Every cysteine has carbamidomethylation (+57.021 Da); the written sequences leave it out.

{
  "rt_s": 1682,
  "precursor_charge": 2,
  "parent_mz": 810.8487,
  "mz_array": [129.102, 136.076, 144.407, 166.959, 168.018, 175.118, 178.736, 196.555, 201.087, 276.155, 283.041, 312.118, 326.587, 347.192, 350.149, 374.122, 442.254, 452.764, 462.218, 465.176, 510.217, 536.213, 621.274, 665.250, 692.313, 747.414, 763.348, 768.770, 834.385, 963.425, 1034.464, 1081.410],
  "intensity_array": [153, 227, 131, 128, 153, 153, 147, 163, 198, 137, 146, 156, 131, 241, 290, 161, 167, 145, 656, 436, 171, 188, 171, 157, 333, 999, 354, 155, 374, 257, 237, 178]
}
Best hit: EEAEQAEAAAASCQR (confident)
Mods: only the fixed ones; Molecular formula: C62H101N21O28S; Calculated monoisotopic mass: 1619.6846 Da; Share of listed intensity explained: 26%; From protein: Armadillo repeat-containing protein 1 (ARMC1, A0A671TT49); Residues: 109-123; Order not shown by the fragments: E1-Q5, A11-Q14
Annotated peaks:
- y1, 175.12
- b3-H2O, 312.12
- y5, 621.27
- y6, 692.31
- y7, 763.35
- y8, 834.39
- y9, 963.43
- y10, 1034.46

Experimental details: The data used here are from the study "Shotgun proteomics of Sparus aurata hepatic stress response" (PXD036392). Sample origin: Sparus aurata. Conditions of this sample: material: liver; trial: net handling; time: 45 days. The sample was digested using trypsin. Mass spectrometer: Q Exactive.